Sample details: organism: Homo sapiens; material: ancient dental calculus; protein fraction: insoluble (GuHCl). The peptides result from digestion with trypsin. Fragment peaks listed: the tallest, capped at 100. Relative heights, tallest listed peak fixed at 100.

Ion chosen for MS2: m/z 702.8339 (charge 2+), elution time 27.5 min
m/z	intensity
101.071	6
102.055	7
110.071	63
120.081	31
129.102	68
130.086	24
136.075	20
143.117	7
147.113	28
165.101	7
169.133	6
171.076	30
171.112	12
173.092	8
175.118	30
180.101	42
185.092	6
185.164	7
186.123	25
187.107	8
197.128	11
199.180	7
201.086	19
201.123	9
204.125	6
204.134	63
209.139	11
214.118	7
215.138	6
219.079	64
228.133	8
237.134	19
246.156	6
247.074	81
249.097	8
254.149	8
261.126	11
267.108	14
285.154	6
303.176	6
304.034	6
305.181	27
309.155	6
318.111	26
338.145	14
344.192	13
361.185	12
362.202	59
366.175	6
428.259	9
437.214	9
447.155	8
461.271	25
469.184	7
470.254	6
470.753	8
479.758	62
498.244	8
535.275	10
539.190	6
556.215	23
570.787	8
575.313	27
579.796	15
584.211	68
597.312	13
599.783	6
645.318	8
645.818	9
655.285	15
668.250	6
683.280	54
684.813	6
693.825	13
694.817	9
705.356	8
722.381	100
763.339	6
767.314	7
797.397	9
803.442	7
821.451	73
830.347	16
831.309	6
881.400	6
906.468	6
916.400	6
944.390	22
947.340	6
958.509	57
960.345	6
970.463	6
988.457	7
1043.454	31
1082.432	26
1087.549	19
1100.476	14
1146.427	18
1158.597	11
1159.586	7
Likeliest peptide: DMAEHVFNVGTGK
Probability correct: 0.99
Other possibilities: nothing close
PTMs: none
Precursor error: +2.1 ppm
Explained intensity: 77%
Bonds covered: 12 of 12
Observed mass: 1403.653 Da
Order not shown by the fragments: none
Marked peaks:
  102.055 Imm-E
  110.071 Imm-H
  120.081 Imm-F
  129.102 y1-H2O
  130.086 y1-NH3
  147.113 y1
  173.092 internal-AE-CO
  186.123 y2-H2O
  187.107 y2-NH3
  201.086 internal-AE
  204.134 y2
  209.139 internal-HV-CO
  214.118 internal-NV
  219.079 a2
  237.134 internal-HV
  247.074 b2
  249.097 internal-EH-H2O
  267.108 internal-EH
  305.181 y3
  318.111 b3
  338.145 internal-AEH
  344.192 y4-H2O
  361.185 internal-VFN
  362.202 y4
  366.175 internal-EHV
  437.214 internal-AEHV
  447.155 b4
  461.271 y5
  469.184 internal-MAEH
  470.753 y9-H2O^2+
  479.758 y9^2+
  498.244 internal-HVFN
  535.275 y10-H2O^2+
  556.215 a5
  570.787 y11-H2O^2+
  575.313 y6
  579.796 y11^2+
  584.211 b5
  645.318 y12^2+
  645.818 y12^2+ M+1
  655.285 a6
  683.280 b6
  693.825 prec-H2O^2+
  705.356 y7-NH3
  722.381 y7
  803.442 y8-H2O
  821.451 y8
  830.347 b7
  916.400 a8
  944.390 b8
  958.509 y9
  1043.454 b9
  1087.549 y10
  1100.476 b10
  1158.597 y11